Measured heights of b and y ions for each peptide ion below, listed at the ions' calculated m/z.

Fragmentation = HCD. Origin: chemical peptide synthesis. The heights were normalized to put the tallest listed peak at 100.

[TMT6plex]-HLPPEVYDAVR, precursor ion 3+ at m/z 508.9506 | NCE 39
175.119;18 (y1)
184.118;2 (b1^2+)
240.660;6 (b2^2+)
274.187;2 (y2)
289.187;21 (b3^2+)
337.713;2 (b4^2+)
345.224;36 (y3)
367.229;97 (b1)
402.234;7 (b5^2+)
460.251;17 (y4)
474.743;7 (y8^2+)
480.313;100 (b2)
523.269;8 (y9^2+)
577.366;1 (b3)
623.315;26 (y5)
722.383;19 (y6)
803.461;5 (b5)
851.426;11 (y7)
948.479;24 (y8)
1045.531;2 (y9)

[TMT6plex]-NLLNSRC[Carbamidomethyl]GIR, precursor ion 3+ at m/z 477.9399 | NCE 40
175.119;76 (y1)
253.131;2 (y4^2+)
288.203;5 (y2)
331.182;2 (y5^2+)
344.213;91 (b1)
345.224;27 (y3)
374.698;6 (y6^2+)
431.719;4 (y7^2+)
457.297;100 (b2)
464.282;9 (b6^2+)
505.255;36 (y4)
544.298;5 (b7^2+)
544.803;11 (y9^2+)
570.381;26 (b3)
572.808;18 (b8^2+)
629.350;8 (b9^2+)
684.424;12 (b4)
771.456;6 (b5)
862.431;2 (y7)

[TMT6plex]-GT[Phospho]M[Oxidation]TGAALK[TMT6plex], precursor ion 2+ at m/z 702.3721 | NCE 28
287.192;14 (b1)
376.276;55 (y1)
468.206;100 (b2)
489.360;21 (y2)
560.397;24 (y3)
615.241;9 (b3)
631.434;9 (y4)
688.456;51 (y5)
716.289;8 (b4)
773.310;4 (b5)
789.503;25 (y6)
844.347;9 (b6)
915.384;12 (b7)
936.539;75 (y7)
1028.469;17 (b8)

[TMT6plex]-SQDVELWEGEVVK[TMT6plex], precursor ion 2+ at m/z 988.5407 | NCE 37
317.202;18 (b1)
376.276;62 (y1)
445.261;13 (b2)
475.344;33 (y2)
560.288;100 (b3)
574.413;20 (y3)
659.356;27 (b4)
703.455;5 (y4)
760.477;25 (y5)
788.399;72 (b5)
889.519;18 (y6)
901.483;47 (b6)
1075.599;16 (y7)
1087.562;13 (b7)
1188.683;9 (y8)
1216.605;12 (b8)
1273.626;5 (b9)
1317.725;6 (y9)
1402.669;11 (b10)
1416.794;5 (y10)
1501.737;5 (b11)
1531.821;2 (y11)
1600.806;2 (b12)

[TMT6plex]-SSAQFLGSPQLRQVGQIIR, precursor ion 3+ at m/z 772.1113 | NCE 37
175.119;100 (y1)
288.203;10 (y2)
317.202;46 (b1)
401.287;4 (y3)
404.234;12 (b2)
475.271;19 (b3)
541.843;2 (y9^2+)
586.367;17 (y5)
603.330;59 (b4)
654.399;15 (y11^2+)
685.436;10 (y6)
697.915;4 (y12^2+)
726.426;14 (y13^2+)
750.398;54 (b5)
751.420;24 (b12^2+)
782.968;10 (y14^2+)
813.494;20 (y7)
815.449;7 (b13^2+)
856.502;15 (y15^2+)
863.482;16 (b6)
864.983;7 (b14^2+)
893.494;9 (b15^2+)
920.504;24 (b7)
956.050;8 (y17^2+)
957.523;55 (b16^2+)
999.566;20 (y18^2+)
1007.536;23 (b8)
1014.065;20 (b17^2+)
1070.607;32 (b18^2+)

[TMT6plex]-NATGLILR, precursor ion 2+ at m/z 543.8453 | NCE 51
175.119;78 (y1)
288.203;10 (y2)
344.213;38 (b1)
401.287;3 (y3)
415.250;25 (b2)
514.371;2 (y4)
516.298;35 (b3)
571.393;5 (y5)
573.319;100 (b4)
672.440;2 (y6)
686.403;21 (b5)
743.477;2 (y7)
799.488;1 (b6)

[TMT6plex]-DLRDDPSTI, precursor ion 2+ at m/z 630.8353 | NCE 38
132.102;1 (y1)
233.150;4 (y2)
345.197;10 (b1)
365.208;11 (b4^2+)
417.234;3 (y4)
422.722;100 (b5^2+)
458.281;2 (b2)
471.248;1 (b6^2+)
514.764;2 (b7^2+)
565.288;2 (b8^2+)
803.389;1 (y7)
844.436;4 (b5)
916.473;4 (y8)

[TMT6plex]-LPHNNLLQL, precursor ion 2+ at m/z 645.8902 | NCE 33
260.160;7 (y2)
343.254;9 (b1)
346.208;14 (b4^2+)
373.245;2 (y3)
403.230;100 (b5^2+)
440.307;2 (b2)
459.772;94 (b6^2+)
516.314;28 (b7^2+)
577.366;8 (b3)
580.343;18 (b8^2+)
691.409;3 (b4)
805.452;6 (b5)
918.536;8 (b6)
1031.620;9 (b7)

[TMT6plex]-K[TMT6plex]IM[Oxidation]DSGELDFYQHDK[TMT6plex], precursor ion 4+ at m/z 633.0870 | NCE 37
294.218;4 (b1^2+)
314.684;37 (y3^2+)
350.760;4 (b2^2+)
376.276;51 (y1)
378.714;2 (y4^2+)
424.277;2 (b3^2+)
460.245;5 (y5^2+)
481.791;11 (b4^2+)
491.303;61 (y2)
533.780;12 (y6^2+)
553.818;5 (b6^2+)
587.428;2 (b1)
591.293;1 (y7^2+)
618.339;30 (b7^2+)
628.362;60 (y3)
674.881;9 (b8^2+)
732.394;100 (b9^2+)
740.867;1 (y10^2+)
756.420;16 (y4)
784.383;2 (y11^2+)
805.929;24 (b10^2+)
887.460;5 (b11^2+)
919.484;10 (y5)
1066.552;1 (y6)
1181.579;1 (y7)

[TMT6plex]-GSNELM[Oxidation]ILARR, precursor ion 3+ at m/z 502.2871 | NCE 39
175.119;55 (y1)
258.174;9 (y4^2+)
287.192;5 (b1)
314.716;16 (y5^2+)
331.220;2 (y2)
374.224;7 (b2)
402.257;14 (y3)
444.776;5 (y7^2+)
488.267;45 (b3)
515.341;18 (y4)
617.309;100 (b4)
628.425;9 (y5)
665.871;2 (b10^2+)
730.393;23 (b5)
877.429;5 (b6)

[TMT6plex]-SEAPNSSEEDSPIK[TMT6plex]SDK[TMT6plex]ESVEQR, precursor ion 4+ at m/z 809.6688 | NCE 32
175.119;13 (y1)
303.178;40 (y2)
446.245;13 (b2)
517.282;40 (b3)
552.814;40 (y7^2+)
625.363;13 (y12^3+)
654.374;100 (y13^3+)
692.716;13 (y14^3+)
728.378;13 (b5)
735.730;13 (y15^3+)
815.410;7 (b6)
873.452;7 (b18^3+)
902.462;13 (b19^3+)
907.131;13 (y20^3+)
930.810;7 (y21^3+)
937.541;20 (y12^2+)
978.499;33 (b21^3+)
981.057;13 (y13^2+)
1021.185;20 (b22^3+)
1031.484;7 (b8)
1038.571;13 (y14^2+)
1066.523;20 (b16^2+)
1103.092;7 (y15^2+)
1275.554;27 (b10)

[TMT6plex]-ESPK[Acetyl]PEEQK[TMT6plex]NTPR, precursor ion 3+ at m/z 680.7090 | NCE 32
175.119;17 (y1)
272.172;36 (y2)
357.205;18 (b4^2+)
359.213;78 (b1)
373.219;11 (y3)
422.764;10 (y5^2+)
446.245;57 (b2)
486.793;77 (y6^2+)
551.314;100 (y7^2+)
615.836;4 (y8^2+)
664.362;60 (y9^2+)
713.403;74 (b4)
749.415;8 (y10^2+)
777.432;13 (b9^2+)
797.941;55 (y11^2+)
834.454;17 (b10^2+)
841.457;61 (y12^2+)
884.978;31 (b11^2+)
933.504;20 (b12^2+)
939.498;24 (b6)
972.579;4 (y6)
1327.717;11 (y9)

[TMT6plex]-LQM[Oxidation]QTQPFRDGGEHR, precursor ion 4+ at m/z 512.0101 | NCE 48
156.593;1 (y2^2+)
175.119;84 (y1)
312.178;51 (y2)
343.254;93 (b1)
413.699;3 (y7^2+)
441.220;2 (y3)
471.313;100 (b2)
487.234;7 (y8^2+)
498.242;3 (y4)
535.760;30 (y9^2+)
555.263;25 (y5)
599.789;3 (y10^2+)
618.348;11 (b3)
650.313;5 (y11^2+)
670.290;11 (y6)
746.407;3 (b4)

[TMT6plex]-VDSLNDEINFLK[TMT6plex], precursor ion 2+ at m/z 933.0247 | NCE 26
329.239;33 (b1)
376.276;67 (y1)
444.266;100 (b2)
873.452;67 (b6)
992.598;67 (y6)
1421.784;67 (y10)